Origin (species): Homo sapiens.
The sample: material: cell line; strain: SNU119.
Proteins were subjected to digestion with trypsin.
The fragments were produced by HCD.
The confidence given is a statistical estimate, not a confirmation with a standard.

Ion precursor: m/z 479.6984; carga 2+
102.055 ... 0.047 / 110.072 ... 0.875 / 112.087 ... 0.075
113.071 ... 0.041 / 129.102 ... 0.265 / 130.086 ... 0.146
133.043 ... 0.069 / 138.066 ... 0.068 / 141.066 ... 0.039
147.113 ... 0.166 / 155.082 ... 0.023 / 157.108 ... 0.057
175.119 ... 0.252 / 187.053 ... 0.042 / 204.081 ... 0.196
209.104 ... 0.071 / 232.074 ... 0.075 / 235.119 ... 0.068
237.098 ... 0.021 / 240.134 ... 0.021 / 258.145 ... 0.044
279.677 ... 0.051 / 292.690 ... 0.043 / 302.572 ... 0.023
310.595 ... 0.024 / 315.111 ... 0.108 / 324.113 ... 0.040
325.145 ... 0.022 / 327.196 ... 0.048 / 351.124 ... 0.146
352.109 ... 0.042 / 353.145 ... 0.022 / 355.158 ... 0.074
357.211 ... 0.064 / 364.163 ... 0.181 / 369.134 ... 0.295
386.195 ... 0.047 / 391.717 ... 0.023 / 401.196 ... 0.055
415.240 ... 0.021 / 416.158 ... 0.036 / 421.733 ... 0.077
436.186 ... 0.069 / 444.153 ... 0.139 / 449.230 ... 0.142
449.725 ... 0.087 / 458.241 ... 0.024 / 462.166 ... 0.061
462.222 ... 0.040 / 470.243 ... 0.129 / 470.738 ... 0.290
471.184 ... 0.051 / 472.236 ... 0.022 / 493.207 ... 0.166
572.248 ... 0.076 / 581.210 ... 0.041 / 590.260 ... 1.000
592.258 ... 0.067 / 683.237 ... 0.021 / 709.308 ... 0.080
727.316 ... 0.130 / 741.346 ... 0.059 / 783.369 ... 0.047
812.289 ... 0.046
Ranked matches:
1) C(+57.02)AHPGC(+57.02)EK: 99%
Theoretical neutral mass: 957.3797 Da; Precursor mass error: +2.7 ppm; Explained intensity: 66%; Protein match: Zinc finger protein 384 (ZNF384, Q8TF68); Position in protein: 375-382; Measured neutral mass: 957.382 Da; Residues whose order the peaks leave open: C1-A2
Matched peaks: 147.113 y1 +K, 436.186 y3 +C(+57.02)E, 493.207 y4 +G, 590.260 y5 +P, 727.316 y6 +H, 364.163 y6^2, 232.074 b2 +C(+57.02)A, 369.134 b3 +H, 683.237 b6 +PGC(+57.02), 129.102 y1-18, 130.086 y1-17, 258.145 y2-18, 572.248 y5-18, 709.308 y6-18, 355.158 y6-18^2, 351.124 b3-18, 133.043 a1, 204.081 a2, 471.184 parent-17^2, 155.082 int. PG, 209.104 int. AH, 235.119 int. HP, 315.111 int. PGC(+57.02), 444.153 int. PGC(+57.02)E, 102.055 immonium E, 110.072 immonium H